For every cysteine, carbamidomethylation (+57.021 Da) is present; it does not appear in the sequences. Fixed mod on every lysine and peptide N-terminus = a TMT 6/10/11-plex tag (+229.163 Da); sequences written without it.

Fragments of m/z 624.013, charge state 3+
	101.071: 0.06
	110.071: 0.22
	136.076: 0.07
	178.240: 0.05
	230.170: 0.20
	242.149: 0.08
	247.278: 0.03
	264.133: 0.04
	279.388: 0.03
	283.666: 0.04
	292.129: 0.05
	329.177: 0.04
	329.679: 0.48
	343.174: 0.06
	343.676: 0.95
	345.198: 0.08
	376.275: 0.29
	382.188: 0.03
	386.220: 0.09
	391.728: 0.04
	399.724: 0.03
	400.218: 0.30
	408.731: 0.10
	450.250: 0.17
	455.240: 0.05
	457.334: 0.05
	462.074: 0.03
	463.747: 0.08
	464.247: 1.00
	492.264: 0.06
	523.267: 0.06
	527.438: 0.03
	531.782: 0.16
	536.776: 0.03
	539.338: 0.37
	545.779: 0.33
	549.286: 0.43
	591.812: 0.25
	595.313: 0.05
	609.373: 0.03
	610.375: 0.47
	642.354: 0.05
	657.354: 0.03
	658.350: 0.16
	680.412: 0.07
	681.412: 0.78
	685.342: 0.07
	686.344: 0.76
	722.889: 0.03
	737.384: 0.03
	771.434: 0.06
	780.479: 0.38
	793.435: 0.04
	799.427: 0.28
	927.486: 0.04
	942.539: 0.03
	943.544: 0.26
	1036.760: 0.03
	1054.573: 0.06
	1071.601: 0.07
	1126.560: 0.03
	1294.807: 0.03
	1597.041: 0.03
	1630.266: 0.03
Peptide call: DFGHIQYVAAYK
Est. probability: 99%
Elemental formula: C83[13C]8H134N18[15N]2O22
Calculated monoisotopic mass: 1869.0191 Da
Intensity explained: 77%
Cleavages seen: 11 of 11
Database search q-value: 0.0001
Protein's organism: Felis catus
Measured neutral mass: 1869.017 Da
Residues whose order the peaks leave open: none
Assigned peaks:
101.071 → Imm-Q
110.071 → Imm-H
136.076 → Imm-Y
230.170 → whole tag
242.149 → internal IQ
264.133 → internal QY-CO
292.129 → internal QY
343.676 → b4++
345.198 → b1
376.275 → y1
400.218 → b5++
455.240 → b6-H2O++
464.247 → b6++
492.264 → b2
536.776 → b7-H2O++
539.338 → y2
545.779 → b7++
549.286 → b3
595.313 → b8++
610.375 → y3
658.350 → a4
681.412 → y4
686.344 → b4
771.434 → a5
780.479 → y5
799.427 → b5
927.486 → b6
943.544 → y6
1054.573 → y7-NH3
1071.601 → y7

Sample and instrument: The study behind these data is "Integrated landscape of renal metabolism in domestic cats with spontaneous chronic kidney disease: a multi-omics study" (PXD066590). Sample species: Felis catus. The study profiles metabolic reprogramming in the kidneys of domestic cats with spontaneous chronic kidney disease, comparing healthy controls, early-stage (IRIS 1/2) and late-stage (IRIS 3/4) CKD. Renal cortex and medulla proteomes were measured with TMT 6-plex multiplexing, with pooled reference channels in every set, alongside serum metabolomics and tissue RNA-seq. Sample details: material: kidney medulla. The digesting enzyme was trypsin. The mass spectrometer was Orbitrap Fusion Lumos.